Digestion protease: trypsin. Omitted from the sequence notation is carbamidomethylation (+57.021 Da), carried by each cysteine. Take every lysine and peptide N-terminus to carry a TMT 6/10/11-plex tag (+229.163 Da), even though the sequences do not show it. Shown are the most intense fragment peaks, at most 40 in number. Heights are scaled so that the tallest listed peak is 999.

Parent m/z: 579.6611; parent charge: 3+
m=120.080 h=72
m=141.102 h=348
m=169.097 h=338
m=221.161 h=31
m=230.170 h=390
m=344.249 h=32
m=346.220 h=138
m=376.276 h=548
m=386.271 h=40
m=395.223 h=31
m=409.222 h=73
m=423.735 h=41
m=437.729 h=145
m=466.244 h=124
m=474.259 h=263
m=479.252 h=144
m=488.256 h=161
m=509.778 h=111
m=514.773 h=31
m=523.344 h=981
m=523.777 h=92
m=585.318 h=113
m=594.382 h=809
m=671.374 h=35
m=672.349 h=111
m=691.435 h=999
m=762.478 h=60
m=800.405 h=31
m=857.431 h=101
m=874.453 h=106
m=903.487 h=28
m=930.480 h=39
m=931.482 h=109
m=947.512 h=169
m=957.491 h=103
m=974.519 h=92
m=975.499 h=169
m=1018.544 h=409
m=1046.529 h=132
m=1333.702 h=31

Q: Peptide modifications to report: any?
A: No modification to report.

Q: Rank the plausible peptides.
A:
- RSESQGTAPAFK, probability 99%

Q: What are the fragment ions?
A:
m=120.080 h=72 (immonium F)
m=141.102 h=348 (internal AP-CO)
m=169.097 h=338 (internal AP)
m=221.161 h=31 (n/a)
m=230.170 h=390 (tag ion)
m=344.249 h=32 (n/a)
m=346.220 h=138 (y4^2)
m=376.276 h=548 (y1)
m=386.271 h=40 (b1)
m=395.223 h=31 (n/a)
m=409.222 h=73 (b5^2)
m=423.735 h=41 (n/a)
m=437.729 h=145 (b6^2)
m=466.244 h=124 (n/a)
m=474.259 h=263 (n/a)
m=479.252 h=144 (b7-H2O^2)
m=488.256 h=161 (b7^2)
m=509.778 h=111 (n/a)
m=514.773 h=31 (b8-H2O^2)
m=523.344 h=981 (y2)
m=523.777 h=92 (b8^2)
m=585.318 h=113 (b3-NH3)
m=594.382 h=809 (y3)
m=671.374 h=35 (b4-H2O)
m=672.349 h=111 (b4-NH3)
m=691.435 h=999 (y4)
m=762.478 h=60 (y5)
m=800.405 h=31 (b5-NH3)
m=857.431 h=101 (b6-NH3)
m=874.453 h=106 (b6)
m=903.487 h=28 (n/a)
m=930.480 h=39 (n/a)
m=931.482 h=109 (n/a)
m=947.512 h=169 (a7)
m=957.491 h=103 (b7-H2O)
m=974.519 h=92 (n/a)
m=975.499 h=169 (b7)
m=1018.544 h=409 (n/a)
m=1046.529 h=132 (n/a)
m=1333.702 h=31 (y11-H2O)

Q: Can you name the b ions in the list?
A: b1, b5, b6, b7 and b8.

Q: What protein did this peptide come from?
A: Myosin light chain kinase, smooth muscle (MYLK, Q15746), residues 1090 to 1101.

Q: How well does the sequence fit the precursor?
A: Referenced to the computed m/z of 579.6614, the error is -0.5 ppm.

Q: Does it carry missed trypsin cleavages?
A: Missed sites: 1, after R1.